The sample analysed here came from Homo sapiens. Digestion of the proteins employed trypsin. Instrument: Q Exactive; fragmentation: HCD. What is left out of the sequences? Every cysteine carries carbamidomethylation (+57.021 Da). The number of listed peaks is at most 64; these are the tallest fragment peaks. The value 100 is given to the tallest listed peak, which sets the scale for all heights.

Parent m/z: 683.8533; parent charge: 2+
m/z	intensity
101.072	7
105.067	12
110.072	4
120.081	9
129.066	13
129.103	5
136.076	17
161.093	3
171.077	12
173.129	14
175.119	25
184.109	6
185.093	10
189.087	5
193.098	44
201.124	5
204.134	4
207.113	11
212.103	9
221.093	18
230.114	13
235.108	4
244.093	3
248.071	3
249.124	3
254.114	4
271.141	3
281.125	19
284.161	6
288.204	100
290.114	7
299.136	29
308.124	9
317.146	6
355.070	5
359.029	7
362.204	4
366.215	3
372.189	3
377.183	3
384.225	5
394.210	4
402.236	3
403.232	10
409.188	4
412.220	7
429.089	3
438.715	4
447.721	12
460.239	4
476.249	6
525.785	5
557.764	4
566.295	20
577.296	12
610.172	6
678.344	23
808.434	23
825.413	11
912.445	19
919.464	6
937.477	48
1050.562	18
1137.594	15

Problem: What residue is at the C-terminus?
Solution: R = arginine.

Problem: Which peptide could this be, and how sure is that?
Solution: GATSIEK[GG]YDLR (0.99)

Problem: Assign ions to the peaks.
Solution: 288.204: y2; 937.477: y6; 299.136: b4-H2O; 175.119: y1; 808.434: y5; 566.295: y4; 1050.562: y7; 136.076: Imm-Y; 1137.594: y8; 173.129: int. SI-CO; 129.066: b2; 230.114: b3; 171.077: int. TS-H2O; 403.232: y3; 212.103: b3-H2O; 101.072: a2; 412.220: b5-H2O; 317.146: b4; 919.464: y6-H2O; 201.124: int. SI; 525.785: y7^2+; 189.087: int. TS; 460.239: y6-H2O^2+; 161.093: int. TS-CO; 372.189: int. EK[GG]

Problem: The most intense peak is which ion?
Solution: Peak at m/z 288.204, assigned y2: the last 2 residues (LR), charge 1+.

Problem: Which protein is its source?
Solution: Kelch-like protein 5 (KLHL5, Q96PQ7), residues 480 to 490.

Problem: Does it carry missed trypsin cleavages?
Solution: No missed sites.

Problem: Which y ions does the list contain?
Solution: y1, y2, y3, y4, y5, y6, y7 and y8.